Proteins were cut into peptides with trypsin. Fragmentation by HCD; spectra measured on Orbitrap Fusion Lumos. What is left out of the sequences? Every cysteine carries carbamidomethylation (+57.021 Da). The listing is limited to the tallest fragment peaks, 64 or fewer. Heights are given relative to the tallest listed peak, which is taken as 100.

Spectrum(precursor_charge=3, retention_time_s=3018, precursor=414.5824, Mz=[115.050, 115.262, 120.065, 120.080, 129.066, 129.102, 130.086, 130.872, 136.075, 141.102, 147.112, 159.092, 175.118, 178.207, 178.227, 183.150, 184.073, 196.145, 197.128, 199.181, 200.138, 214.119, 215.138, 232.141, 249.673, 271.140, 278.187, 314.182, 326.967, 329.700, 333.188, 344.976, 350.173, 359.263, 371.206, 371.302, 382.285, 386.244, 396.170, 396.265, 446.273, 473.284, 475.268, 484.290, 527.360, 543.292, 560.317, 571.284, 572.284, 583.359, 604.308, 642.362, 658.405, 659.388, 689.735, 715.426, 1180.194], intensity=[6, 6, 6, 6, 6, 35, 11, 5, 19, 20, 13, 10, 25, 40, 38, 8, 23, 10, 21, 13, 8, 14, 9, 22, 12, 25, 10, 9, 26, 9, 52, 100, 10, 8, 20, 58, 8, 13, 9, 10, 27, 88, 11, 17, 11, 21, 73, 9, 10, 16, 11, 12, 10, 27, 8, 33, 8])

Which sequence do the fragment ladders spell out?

The precursor has m/z 414.5824 and charge 3+, which gives a neutral mass of 1240.725 Da.

y ladder (C-terminus first), start = water + proton (19.018):
y1 175.118: +156.100 = R
y2 232.141: +57.023 = G
y3 333.188: +101.047 = T
y4 446.273: +113.085 = L/I
y5 560.317: +114.044 = N
y6 659.388: +99.071 = V
The gap from the last y ion to the whole peptide (MH+) is 582.34, which corresponds to residues left unassigned

Beginning at a proton (1.007), read the b ions from the N-terminus:
b 129.066: +128.059 = a gap consistent with Q, or A + G
b 371.206: +242.140 = a gap consistent with E + L/I, or K + N
b 484.290: +113.084 = L/I
b 583.359: +99.069 = V

These singly charged ions give only part of the sequence: <128.059><242.140>LVVNLTGR. Mass does not tell L from I, so L stands for either.

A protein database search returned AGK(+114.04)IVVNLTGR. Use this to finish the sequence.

128.059: AG, 128.059 by calculation
242.140: K(+114.04), 242.138 by calculation
The peptide's calculated mass is 1240.725 Da.

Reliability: firm, 99%
Peaks accounted for: 175.12 (y_1), 232.14 (y_2), 333.19 (y_3), 446.27 (y_4), 560.32 (y_5), 659.39 (y_6), 129.07 (b_2), 371.21 (b_3), 484.29 (b_4), 583.36 (b_5), 543.29 (y_5-17), 642.36 (y_6-17)